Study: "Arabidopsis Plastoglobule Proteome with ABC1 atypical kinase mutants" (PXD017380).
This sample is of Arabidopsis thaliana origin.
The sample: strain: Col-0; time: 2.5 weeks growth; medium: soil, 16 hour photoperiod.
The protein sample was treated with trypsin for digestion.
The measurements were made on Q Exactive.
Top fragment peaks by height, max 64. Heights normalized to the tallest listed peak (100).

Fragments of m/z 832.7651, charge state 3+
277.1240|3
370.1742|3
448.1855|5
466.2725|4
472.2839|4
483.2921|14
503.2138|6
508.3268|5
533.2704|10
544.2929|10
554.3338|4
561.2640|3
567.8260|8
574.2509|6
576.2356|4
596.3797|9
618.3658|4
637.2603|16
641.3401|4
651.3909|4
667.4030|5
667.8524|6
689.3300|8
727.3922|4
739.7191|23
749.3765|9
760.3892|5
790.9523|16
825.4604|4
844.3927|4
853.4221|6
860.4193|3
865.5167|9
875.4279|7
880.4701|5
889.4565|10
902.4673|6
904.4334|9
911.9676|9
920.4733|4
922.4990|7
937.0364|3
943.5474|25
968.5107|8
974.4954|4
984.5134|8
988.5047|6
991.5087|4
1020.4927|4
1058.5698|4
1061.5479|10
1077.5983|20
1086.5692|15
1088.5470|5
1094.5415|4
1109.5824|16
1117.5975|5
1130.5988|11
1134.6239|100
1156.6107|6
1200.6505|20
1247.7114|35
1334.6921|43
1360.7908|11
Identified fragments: 448.19 b4, 533.27 a5, 561.26 b5, 651.39 y5, 865.52 y7, 911.97 y16 2+, 968.51 y17 2+, 1077.60 y9, 1117.60 y10-NH3, 1134.62 y10, 1247.71 y11, 1360.79 y12
Top candidate: NAFDLLAM(ox)EDLIGPDTLNYVKK
Posterior probability: 90%
Modified residues: oxidation on M8 | Elemental formula: C112H178N26O36S | Precursor mass error: +4.7 ppm | Intensity explained: 34% | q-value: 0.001 | Neutral mass: 2495.273 Da | Order not fixed by the main ion series: N1-D4, A7-D10, P14-D15, T16-L17, N18-K22